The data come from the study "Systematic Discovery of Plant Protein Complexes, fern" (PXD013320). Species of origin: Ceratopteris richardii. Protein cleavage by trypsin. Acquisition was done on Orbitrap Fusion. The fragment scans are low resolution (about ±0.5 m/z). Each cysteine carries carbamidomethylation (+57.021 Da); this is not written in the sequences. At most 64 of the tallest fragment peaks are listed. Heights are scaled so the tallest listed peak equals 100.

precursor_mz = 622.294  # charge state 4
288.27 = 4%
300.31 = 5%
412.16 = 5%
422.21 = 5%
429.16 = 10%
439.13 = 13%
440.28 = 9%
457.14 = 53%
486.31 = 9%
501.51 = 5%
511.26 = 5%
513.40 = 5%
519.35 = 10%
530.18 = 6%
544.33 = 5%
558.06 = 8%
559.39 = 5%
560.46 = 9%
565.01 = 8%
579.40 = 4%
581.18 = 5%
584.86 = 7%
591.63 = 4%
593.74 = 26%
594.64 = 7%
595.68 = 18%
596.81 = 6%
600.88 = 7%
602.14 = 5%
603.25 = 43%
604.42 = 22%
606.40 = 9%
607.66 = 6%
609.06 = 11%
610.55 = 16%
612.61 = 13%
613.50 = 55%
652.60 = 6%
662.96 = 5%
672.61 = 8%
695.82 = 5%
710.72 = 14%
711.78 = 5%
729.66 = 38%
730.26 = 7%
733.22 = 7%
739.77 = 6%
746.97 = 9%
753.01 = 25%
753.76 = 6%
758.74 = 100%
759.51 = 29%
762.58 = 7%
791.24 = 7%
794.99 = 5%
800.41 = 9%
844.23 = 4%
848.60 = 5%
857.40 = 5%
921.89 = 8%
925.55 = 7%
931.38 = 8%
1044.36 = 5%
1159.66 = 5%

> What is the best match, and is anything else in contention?
1. DPSGGEHPGENLHEVSAENELIR [99%]

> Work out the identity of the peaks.
ion	m/z
y2	288.27
y8	931.38
y10	1159.66
y13^2	762.58
y16^3	603.25
y19^3	710.72
y20^3	729.66
y21^3	758.74
b3	300.31
b12^2	595.68
b14^3	486.31
b15^3	519.35
b17^2	857.40
b18^2	921.89

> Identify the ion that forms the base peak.
The peak at m/z 758.74 is assigned to y21^3, which represents the last 21 residues (SGGEHPGENLHEVSAENELIR), charge 3+.